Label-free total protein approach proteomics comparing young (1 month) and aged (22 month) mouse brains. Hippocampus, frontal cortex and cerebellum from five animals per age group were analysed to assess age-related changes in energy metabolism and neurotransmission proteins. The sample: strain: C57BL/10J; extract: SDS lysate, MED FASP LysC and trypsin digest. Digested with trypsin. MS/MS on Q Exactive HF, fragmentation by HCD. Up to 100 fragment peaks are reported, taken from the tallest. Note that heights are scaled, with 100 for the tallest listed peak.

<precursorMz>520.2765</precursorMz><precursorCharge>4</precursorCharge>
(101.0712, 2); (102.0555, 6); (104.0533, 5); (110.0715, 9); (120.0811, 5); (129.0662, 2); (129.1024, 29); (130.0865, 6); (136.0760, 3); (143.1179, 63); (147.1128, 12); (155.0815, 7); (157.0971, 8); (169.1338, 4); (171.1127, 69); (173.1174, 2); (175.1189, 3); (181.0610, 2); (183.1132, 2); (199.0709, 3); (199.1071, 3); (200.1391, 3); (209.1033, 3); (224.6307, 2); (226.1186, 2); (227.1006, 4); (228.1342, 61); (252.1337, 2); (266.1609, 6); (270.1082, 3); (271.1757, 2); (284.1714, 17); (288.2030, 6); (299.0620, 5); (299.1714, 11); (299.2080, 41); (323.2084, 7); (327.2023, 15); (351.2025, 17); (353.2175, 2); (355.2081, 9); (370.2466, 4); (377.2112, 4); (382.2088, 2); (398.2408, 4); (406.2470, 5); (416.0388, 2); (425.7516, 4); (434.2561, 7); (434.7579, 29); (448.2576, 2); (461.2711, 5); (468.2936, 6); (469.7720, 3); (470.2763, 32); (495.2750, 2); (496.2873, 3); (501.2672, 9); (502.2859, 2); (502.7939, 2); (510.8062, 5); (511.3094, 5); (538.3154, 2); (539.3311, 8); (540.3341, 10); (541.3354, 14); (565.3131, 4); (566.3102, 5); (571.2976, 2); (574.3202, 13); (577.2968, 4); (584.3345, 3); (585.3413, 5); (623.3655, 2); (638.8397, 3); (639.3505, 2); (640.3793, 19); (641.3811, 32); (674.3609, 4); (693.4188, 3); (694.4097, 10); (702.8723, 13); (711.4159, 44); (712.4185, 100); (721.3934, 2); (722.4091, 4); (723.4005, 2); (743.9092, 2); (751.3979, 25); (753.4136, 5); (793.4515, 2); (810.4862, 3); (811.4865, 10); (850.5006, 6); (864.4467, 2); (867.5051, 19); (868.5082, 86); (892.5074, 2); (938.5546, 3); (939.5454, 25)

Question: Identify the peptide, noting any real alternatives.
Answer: PGPVPEPGAEPHRATPAELR
Estimated confidence: almost certain
Other possibilities: -

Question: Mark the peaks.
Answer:
470.28: y4-H2O
751.40: y14++
351.20: b4
702.87: y13++
574.32: y10++
110.07: H immonium
501.27: y14+++
323.21: a4
155.08: b2
288.20: y2
102.06: E immonium
585.34: y5
577.30: b6
565.31: y10-H2O++
638.84: y11++
175.12: y1
448.26: b5
271.18: y2-NH3
252.13: b3
864.45: y16++

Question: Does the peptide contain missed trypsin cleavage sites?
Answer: The number of missed sites is 1: after R13.

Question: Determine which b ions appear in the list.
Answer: b2, b3, b4, b5 and b6.

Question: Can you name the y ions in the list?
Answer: y1, y2, y5, y10, y11, y13, y14 and y16.